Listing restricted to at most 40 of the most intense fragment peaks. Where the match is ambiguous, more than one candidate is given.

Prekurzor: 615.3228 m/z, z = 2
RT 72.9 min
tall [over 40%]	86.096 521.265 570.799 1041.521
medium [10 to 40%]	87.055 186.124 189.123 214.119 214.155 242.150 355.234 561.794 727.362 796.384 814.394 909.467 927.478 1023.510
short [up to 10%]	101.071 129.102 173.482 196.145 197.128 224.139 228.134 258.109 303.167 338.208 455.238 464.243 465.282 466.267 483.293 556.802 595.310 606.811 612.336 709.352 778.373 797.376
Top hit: QLLQEDSLNVA
Estimated confidence: 0.99
Alternative assignments: none
Modified residues: none; Precursor mass error: +0.9 ppm; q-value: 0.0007; Taxon: Homo sapiens; Residues the ladder does not order: Q1-L2, V10-A11
Peak assignments: 86.10 = imm L/I, 87.06 = imm N, 101.07 = a1, 186.12 = internal NV-CO, 189.12 = y2, 214.12 = internal NV, 214.16 = a2, 224.14 = b2-H2O, 228.13 = internal LN, 242.15 = b2, 258.11 = internal QE, 303.17 = y3, 338.21 = b3-NH3, 355.23 = b3, 465.28 = b4-H2O, 466.27 = b4-NH3, 483.29 = b4, 595.31 = b5-NH3, 606.81 = prec-NH3++, 612.34 = b5, 709.35 = b6-H2O, 727.36 = b6, 796.38 = b7-H2O, 814.39 = b7, 909.47 = b8-H2O, 927.48 = b8, 1023.51 = b9-H2O, 1041.52 = b9

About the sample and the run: The origin of the sample is Homo sapiens. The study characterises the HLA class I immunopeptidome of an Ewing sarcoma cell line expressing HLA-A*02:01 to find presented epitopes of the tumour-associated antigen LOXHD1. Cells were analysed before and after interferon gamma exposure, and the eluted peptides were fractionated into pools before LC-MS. Sample details: run type: fraction series; strain: SK-N-MC expressing HLA-A*02:01; material: cells; health: Ewing sarcoma; treatment: interferon gamma; dose: 100 IU/mL; time: 24 h; extract: HLA class I peptides (bb7.2 immunoprecipitation); fraction: 9. Take into account that no protease digestion was applied to these peptides. The instrument in this experiment was Orbitrap Fusion; ions were fragmented by HCD.